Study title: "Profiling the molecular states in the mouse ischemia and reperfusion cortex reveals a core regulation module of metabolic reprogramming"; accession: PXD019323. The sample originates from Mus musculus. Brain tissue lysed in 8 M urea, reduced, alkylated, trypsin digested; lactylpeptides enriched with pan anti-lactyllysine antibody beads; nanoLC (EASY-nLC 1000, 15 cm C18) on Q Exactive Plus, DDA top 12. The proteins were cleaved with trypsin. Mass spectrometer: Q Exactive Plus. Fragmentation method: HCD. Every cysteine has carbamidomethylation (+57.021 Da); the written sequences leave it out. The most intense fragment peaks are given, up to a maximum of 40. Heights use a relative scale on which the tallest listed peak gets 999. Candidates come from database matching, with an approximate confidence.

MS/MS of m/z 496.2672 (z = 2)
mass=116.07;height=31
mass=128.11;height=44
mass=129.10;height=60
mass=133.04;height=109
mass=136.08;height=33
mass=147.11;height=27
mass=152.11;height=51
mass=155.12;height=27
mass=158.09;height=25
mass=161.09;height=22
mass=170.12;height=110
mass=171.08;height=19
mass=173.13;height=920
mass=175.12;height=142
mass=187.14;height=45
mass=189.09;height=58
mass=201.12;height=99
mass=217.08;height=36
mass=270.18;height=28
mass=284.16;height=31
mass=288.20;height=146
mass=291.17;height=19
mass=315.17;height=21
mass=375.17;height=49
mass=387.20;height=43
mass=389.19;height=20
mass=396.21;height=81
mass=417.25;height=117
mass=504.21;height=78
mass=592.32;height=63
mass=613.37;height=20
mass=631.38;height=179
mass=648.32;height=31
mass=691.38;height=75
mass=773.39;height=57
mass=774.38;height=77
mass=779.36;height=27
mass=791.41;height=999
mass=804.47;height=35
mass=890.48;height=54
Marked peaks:
175.12 y1 +R
288.20 y2 +I
417.25 y3 +E
631.38 y4 +K[+86.0368]
791.41 y5 +C
396.21 y5++
890.48 y6 +V
201.12 b2 +TV
158.09 y1-NH3
613.37 y4-H2O
773.39 y5-H2O
774.38 y5-NH3
387.20 y5-H2O++
173.13 a2
375.17 internal CK[+86.0368]
504.21 internal CK[+86.0368]E
133.04 imm. C(cam)
Match: TVCK[+86.0368]EIR
ID confidence: good, 90%
Mods: hydroxyisobutyrylation on K4
Monoisotopic mass: 990.5168 Da
Explained intensity: 78%
Cleavages seen: 6 of 6
Protein's organism: Mus musculus
Precursor neutral mass: 990.520 Da